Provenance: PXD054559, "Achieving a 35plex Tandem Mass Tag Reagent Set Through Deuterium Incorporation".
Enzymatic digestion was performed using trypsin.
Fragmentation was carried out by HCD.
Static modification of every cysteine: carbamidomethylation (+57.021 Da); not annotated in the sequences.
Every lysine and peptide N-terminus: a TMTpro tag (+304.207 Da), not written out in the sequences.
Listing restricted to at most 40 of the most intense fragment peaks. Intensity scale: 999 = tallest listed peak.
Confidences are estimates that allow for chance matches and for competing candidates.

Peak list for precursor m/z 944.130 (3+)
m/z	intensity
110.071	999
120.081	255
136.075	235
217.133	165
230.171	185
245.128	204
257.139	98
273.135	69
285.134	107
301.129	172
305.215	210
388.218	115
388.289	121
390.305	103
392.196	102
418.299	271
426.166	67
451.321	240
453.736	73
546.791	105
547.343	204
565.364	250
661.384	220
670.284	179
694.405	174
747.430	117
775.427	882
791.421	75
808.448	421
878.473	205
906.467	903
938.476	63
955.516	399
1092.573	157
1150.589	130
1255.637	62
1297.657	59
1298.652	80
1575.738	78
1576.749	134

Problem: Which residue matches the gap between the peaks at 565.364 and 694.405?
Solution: Delta = 129.041; match: glutamate (E) (residue mass 129.043).

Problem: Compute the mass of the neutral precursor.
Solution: In daltons, 2829.368, from (m/z − 1.00728) × 3.

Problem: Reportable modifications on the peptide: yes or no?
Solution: Nope.

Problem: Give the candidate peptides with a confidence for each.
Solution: LENNMPFFYDYHFNENK
How sure: near certain

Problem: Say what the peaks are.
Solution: 110.071 (imm. H) | 120.081 (imm. F) | 136.075 (imm. Y) | 217.133 (int PF-CO) | 245.128 (int PF) | 257.139 (int HF-CO) | 273.135 (int YH-CO) | 285.134 (int HF) | 301.129 (int YH) | 305.215 (whole tag) | 390.305 (a1) | 392.196 (int PFF) | 418.299 (b1) | 426.166 (int FYD) | 451.321 (y1) | 546.791 (y6²⁺) | 547.343 (b2) | 565.364 (y2) | 661.384 (b3) | 670.284 (int PFFYD) | 694.405 (y3) | 747.430 (a4) | 775.427 (b4) | 791.421 (y4-NH3) | 808.448 (y4) | 878.473 (a5) | 906.467 (b5) | 955.516 (y5) | 1092.573 (y6) | 1150.589 (b7) | 1255.637 (y7) | 1297.657 (b8) | 1298.652 (b8 13C) | 1575.738 (b10) | 1576.749 (b10 13C)